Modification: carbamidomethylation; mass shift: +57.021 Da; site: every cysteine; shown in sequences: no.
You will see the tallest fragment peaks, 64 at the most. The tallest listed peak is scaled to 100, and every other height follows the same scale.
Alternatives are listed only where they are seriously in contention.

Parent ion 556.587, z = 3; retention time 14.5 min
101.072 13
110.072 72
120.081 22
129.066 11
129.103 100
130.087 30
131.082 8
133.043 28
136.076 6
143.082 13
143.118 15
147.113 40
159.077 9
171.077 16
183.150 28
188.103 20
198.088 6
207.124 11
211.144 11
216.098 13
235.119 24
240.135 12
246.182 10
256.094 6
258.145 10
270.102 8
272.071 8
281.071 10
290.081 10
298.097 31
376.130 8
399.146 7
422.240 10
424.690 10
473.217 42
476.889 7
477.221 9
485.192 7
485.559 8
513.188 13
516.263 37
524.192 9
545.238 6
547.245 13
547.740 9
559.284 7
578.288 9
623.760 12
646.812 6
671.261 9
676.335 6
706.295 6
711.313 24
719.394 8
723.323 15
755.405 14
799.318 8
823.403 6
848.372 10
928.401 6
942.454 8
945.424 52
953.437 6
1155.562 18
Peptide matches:
#1 NTCHPIPHCEFQK | 99%
Formula: C71H106N22O21S2
Backbone bonds with an ion: 8 of 12
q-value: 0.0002
Protein: FAD-linked oxidoreductase DDB_G0289697-like (LOC116302398, A0A6P8IKQ8)
Protein positions: 284-296
Precursor neutral mass: 1666.739 Da
Fragment ions: 101.072: immonium Q | 110.072: immonium H | 120.081: immonium F | 129.103: y1-H2O | 130.087: y1-NH3 | 133.043: immonium C(cam) | 147.113: y1 | 183.150: internal-PI-CO | 188.103: a2 | 198.088: b2-H2O | 207.124: internal-HP-CO | 211.144: internal-PI | 216.098: b2 | 235.119: internal-HP | 258.145: y2-NH3 | 270.102: internal-CH-CO | 272.071: internal-CE-H2O | 290.081: internal-CE | 298.097: internal-CH | 376.130: b3 | 399.146: internal-TCH | 422.240: y3 | 424.690: y6^2 | 473.217: y7^2 | 485.192: a4 | 513.188: b4 | 524.192: internal-PHCE | 578.288: y9^2 | 623.760: b10^2 | 646.812: y10^2 | 671.261: internal-PHCEF | 706.295: b6-NH3 | 711.313: y5 | 723.323: b6 | 799.318: internal-PHCEFQ | 848.372: y6 | 928.401: y7-NH3 | 945.424: y7 | 1155.562: y9

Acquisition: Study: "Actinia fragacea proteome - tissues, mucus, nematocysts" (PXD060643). The biological material was derived from Actinia fragacea. Proteins were cut into peptides with trypsin. These are HCD spectra acquired on Q Exactive HF.